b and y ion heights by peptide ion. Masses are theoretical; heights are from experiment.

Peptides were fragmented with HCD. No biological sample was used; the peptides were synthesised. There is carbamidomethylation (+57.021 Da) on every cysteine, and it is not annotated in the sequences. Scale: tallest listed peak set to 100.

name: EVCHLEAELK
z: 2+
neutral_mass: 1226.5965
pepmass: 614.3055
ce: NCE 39
peak_list:
  147.113: 100  # y1
  229.118: 15  # b2
  260.197: 80  # y2
  389.149: 10  # b3
  389.239: 4  # y3
  420.235: 13  # y7^2
  460.277: 22  # y4
  500.250: 13  # y8^2
  526.208: 27  # b4
  589.319: 26  # y5
  639.292: 28  # b5
  702.403: 35  # y6
  768.334: 27  # b6
  839.372: 14  # b7
  839.462: 13  # y7
  968.414: 13  # b8
  999.493: 11  # y8

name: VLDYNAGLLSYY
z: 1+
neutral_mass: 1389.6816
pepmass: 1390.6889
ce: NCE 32
peak_list:
  182.081: 6  # y1
  213.160: 32  # b2
  328.187: 100  # b3
  345.145: 25  # y2
  432.177: 8  # y3
  491.250: 29  # b4
  545.261: 6  # y4
  605.293: 20  # b5
  676.330: 43  # b6
  733.352: 50  # b7
  786.403: 2  # y7
  846.436: 30  # b8
  959.520: 5  # b9
  1046.552: 2  # b10

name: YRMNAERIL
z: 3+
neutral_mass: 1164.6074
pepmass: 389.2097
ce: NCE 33
peak_list:
  132.102: 29  # y1
  160.589: 4  # b2^2
  245.186: 9  # y2
  283.131: 4  # b4^2
  320.172: 95  # b2
  401.287: 79  # y3
  451.212: 35  # b3
  461.222: 25  # b7^2
  501.779: 27  # y8^2
  530.330: 100  # y4
  565.255: 65  # b4
  601.367: 53  # y5
  636.292: 12  # b5
  715.410: 17  # y6
  765.335: 15  # b6

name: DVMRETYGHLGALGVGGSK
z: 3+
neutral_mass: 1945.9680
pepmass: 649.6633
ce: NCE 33
peak_list:
  147.113: 20  # y1
  215.103: 3  # b2
  234.145: 12  # y2
  291.166: 9  # y3
  348.188: 36  # y4
  447.256: 9  # y5
  498.285: 9  # y11^2
  502.244: 3  # b4
  504.278: 33  # y6
  545.243: 71  # b9^2
  601.785: 14  # b10^2
  608.328: 2  # y13^2
  617.362: 21  # y7
  630.296: 35  # b11^2
  631.287: 12  # b5
  665.814: 30  # b12^2
  688.399: 13  # y8
  722.356: 7  # b13^2
  723.373: 4  # y15^2
  732.334: 9  # b6
  745.420: 99  # y9
  750.867: 19  # b14^2
  800.401: 5  # b15^2
  801.423: 3  # y16^2
  828.912: 2  # b16^2
  857.422: 6  # b17^2
  858.504: 43  # y10
  866.944: 6  # y17^2
  895.398: 13  # b7
  900.939: 2  # b18^2
  952.419: 100  # b8
  995.563: 3  # y11
  1089.478: 16  # b9

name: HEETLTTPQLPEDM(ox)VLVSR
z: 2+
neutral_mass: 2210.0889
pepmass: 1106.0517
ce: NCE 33
peak_list:
  175.119: 6  # y1
  262.151: 21  # y2
  267.109: 99  # b2
  361.219: 6  # y3
  396.151: 38  # b3
  474.303: 15  # y4
  497.199: 44  # b4
  610.283: 62  # b5
  711.331: 38  # b6
  720.407: 32  # y6
  812.378: 54  # b7
  835.434: 4  # y7
  964.477: 3  # y8
  1037.490: 15  # b9
  1061.530: 57  # y9
  1150.574: 24  # b10
  1174.614: 13  # y10
  1399.725: 100  # y12
  1500.773: 21  # y13
  1601.820: 19  # y14

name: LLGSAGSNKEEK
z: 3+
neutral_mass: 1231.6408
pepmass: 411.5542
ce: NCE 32
peak_list:
  147.113: 36  # y1
  227.175: 24  # b2
  276.155: 38  # y2
  324.172: 1  # y5^2
  367.688: 7  # y6^2
  396.198: 40  # y7^2
  405.198: 13  # y3
  431.717: 68  # y8^2
  475.233: 44  # y9^2
  503.744: 95  # y10^2
  533.293: 16  # y4
  560.286: 23  # y11^2
  647.336: 18  # y5
  734.368: 28  # y6
  791.389: 100  # y7
  862.427: 45  # y8
  949.458: 11  # y9
  1006.480: 19  # y10

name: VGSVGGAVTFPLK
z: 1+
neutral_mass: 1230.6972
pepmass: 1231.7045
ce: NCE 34
peak_list:
  147.113: 14  # y1
  157.097: 2  # b2
  244.129: 7  # b3
  260.197: 11  # y2
  343.198: 3  # b4
  357.250: 100  # y3
  400.219: 3  # b5
  457.241: 2  # b6
  504.318: 47  # y4
  528.278: 26  # b7
  605.366: 34  # y5
  627.346: 10  # b8
  704.434: 14  # y6
  728.394: 7  # b9
  775.471: 4  # y7
  832.493: 4  # y8
  875.462: 8  # b10
  889.514: 11  # y9
  988.583: 2  # y10
  1075.615: 3  # y11
  1132.636: 2  # y12

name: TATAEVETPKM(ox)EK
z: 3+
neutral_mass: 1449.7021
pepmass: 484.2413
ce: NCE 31
peak_list:
  147.113: 8  # y1
  173.092: 96  # b2
  274.140: 6  # b3
  276.155: 3  # y2
  324.673: 7  # y5^2
  345.177: 2  # b4
  375.197: 11  # y6^2
  423.191: 8  # y3
  439.718: 3  # y7^2
  489.252: 27  # y8^2
  551.286: 5  # y4
  553.774: 55  # y9^2
  589.292: 51  # y10^2
  639.816: 100  # y11^2
  648.339: 38  # y5
  675.334: 18  # y12^2
  749.386: 24  # y6
  878.429: 35  # y7
  977.497: 18  # y8
  1106.540: 10  # y9
  1177.577: 2  # y10

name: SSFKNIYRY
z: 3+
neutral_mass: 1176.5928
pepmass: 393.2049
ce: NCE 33
peak_list:
  175.071: 11  # b2
  182.081: 7  # y1
  307.668: 1  # y4^2
  338.182: 44  # y2
  339.184: 8  # b6^2
  428.737: 12  # y6^2
  450.235: 3  # b4
  501.246: 72  # y3
  545.788: 4  # y8^2
  564.278: 12  # b5
  614.330: 37  # y4
  728.373: 100  # y5
  856.468: 22  # y6

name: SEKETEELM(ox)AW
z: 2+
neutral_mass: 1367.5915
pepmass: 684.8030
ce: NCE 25
peak_list:
  205.097: 93  # y1
  217.082: 10  # b2
  276.134: 100  # y2
  345.177: 5  # b3
  423.170: 33  # y3
  473.722: 21  # b8^2
  474.219: 14  # b4
  536.254: 12  # y4
  547.240: 54  # b9^2
  575.267: 14  # b5
  582.758: 17  # b10^2
  665.296: 5  # y5
  704.310: 18  # b6
  794.339: 4  # y6
  833.352: 29  # b7
  946.436: 42  # b8
  1093.472: 64  # b9
  1152.524: 11  # y9
  1164.509: 69  # b10

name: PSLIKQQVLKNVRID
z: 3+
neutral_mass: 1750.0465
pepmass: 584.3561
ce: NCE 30
peak_list:
  134.045: 26  # y1
  185.092: 29  # b2
  247.129: 5  # y2
  298.176: 30  # b3
  372.722: 6  # y6^2
  398.240: 8  # b7^2
  411.260: 13  # b4
  429.264: 9  # y7^2
  447.774: 8  # b8^2
  504.316: 7  # b9^2
  542.827: 6  # y9^2
  606.857: 17  # y10^2
  616.341: 37  # y5
  670.904: 83  # y11^2
  727.446: 62  # y12^2
  744.436: 39  # y6
  783.988: 57  # y13^2
  795.472: 6  # b7
  827.504: 100  # y14^2
  857.520: 36  # y7
  894.541: 10  # b8
  1007.625: 7  # b9
  1084.647: 7  # y9

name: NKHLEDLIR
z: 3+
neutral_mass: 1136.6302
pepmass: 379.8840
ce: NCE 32
peak_list:
  175.119: 89  # y1
  190.606: 8  # b3^2
  201.147: 4  # y3^2
  243.145: 13  # b2
  247.148: 2  # b4^2
  288.203: 89  # y2
  311.669: 3  # b5^2
  369.182: 5  # b6^2
  380.204: 28  # b3
  401.287: 97  # y3
  448.253: 37  # y7^2
  493.288: 8  # b4
  512.301: 8  # y8^2
  516.314: 100  # y4
  622.331: 2  # b5
  645.357: 64  # y5
  737.358: 3  # b6
  758.441: 53  # y6
  895.500: 8  # y7